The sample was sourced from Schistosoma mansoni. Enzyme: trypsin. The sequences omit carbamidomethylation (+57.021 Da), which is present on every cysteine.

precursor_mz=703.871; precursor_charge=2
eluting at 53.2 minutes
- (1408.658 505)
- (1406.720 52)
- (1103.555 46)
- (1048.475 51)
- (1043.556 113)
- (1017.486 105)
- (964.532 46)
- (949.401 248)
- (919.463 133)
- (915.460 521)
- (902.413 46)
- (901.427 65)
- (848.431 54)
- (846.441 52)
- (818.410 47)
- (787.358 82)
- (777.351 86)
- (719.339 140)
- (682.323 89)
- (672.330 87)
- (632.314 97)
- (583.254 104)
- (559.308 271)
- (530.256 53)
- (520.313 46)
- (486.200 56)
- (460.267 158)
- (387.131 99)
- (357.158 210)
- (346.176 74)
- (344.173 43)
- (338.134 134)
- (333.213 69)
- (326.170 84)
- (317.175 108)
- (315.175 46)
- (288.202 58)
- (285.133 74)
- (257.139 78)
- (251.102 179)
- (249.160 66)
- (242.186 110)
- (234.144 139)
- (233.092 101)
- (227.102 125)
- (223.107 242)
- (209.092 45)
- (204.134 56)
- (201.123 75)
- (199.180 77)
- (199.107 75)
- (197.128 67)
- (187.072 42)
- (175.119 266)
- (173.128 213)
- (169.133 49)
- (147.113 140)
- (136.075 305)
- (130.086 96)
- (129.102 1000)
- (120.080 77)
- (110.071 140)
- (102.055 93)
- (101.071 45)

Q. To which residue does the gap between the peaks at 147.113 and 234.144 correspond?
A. The residue mass of serine (S) is 87.032, which matches the gap of 87.031.

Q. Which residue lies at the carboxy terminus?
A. Lysine, symbol K.

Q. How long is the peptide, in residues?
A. It contains 12 residues.

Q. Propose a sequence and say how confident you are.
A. YSLKPVCPEVSK
Match confidence: 0.99
Also possible: -

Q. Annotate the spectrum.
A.
129.10	y1-H2O
915.46	y8
136.08	Imm-Y
559.31	y5
223.11	a2
357.16	int PVC
251.10	b2
147.11	y1
719.34	y6
234.14	y2
1043.56	y9
583.25	int PVCPE
233.09	b2-H2O
387.13	int CPE
130.09	y1-NH3
102.06	Imm-E
682.32	int PVCPEV
326.17	int PEV
346.18	b3-H2O
333.21	y3
486.20	int VCPE
848.43	b7
818.41	y7

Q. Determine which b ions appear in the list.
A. b2 and b7.